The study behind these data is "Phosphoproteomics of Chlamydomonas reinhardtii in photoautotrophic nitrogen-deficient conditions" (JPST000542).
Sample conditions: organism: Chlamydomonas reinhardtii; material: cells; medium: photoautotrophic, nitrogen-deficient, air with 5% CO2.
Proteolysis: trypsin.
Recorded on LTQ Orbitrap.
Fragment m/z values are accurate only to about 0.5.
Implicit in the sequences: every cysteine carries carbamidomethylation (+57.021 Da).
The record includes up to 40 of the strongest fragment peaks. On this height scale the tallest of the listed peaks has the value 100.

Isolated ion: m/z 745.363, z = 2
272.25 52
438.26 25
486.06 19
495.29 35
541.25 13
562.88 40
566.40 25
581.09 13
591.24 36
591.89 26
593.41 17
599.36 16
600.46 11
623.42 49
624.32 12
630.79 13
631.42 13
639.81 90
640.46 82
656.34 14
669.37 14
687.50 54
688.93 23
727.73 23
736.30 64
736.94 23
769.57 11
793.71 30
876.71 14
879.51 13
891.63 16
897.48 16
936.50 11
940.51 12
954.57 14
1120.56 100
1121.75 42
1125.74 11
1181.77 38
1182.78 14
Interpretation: LPGPSFGLGAGPS(ph)PR
Confidence: 99%
Runners-up: nothing close
Mods: phosphorylation on S13
Chemical formula: C64H101N18O21P
Backbone bonds with an ion: 9 of 14
Observed mass: 1488.711 Da
Residues whose order the peaks leave open: G3-P4, S5-F6, G9-A10, P12-S13, P14-R15
Assignments: {"y2": 272.25, "y5": 593.41, "y9": 891.63, "y11": 1125.74, "y13(2+)": 640.46, "y14(2+)": 688.93, "b6": 599.36, "b7": 656.34, "b8": 769.57, "b10": 897.48, "b11": 954.57, "y4-H3PO4": 438.26, "y5-H3PO4": 495.29, "y6-H3PO4": 566.40, "y7-H3PO4": 623.42, "y10-H3PO4": 940.51, "y12-H3PO4(2+)": 562.88, "y13-H3PO4": 1181.77, "y13-H3PO4(2+)": 591.24, "b10-H2O": 879.51, "b11-H2O": 936.50, "b13-H3PO4": 1120.56, "prec-H2O(2+)": 736.30, "y7-H3PO4 M+1": 624.32, "b13-H3PO4 M+1": 1121.75, "y13-H3PO4 M+1": 1182.78}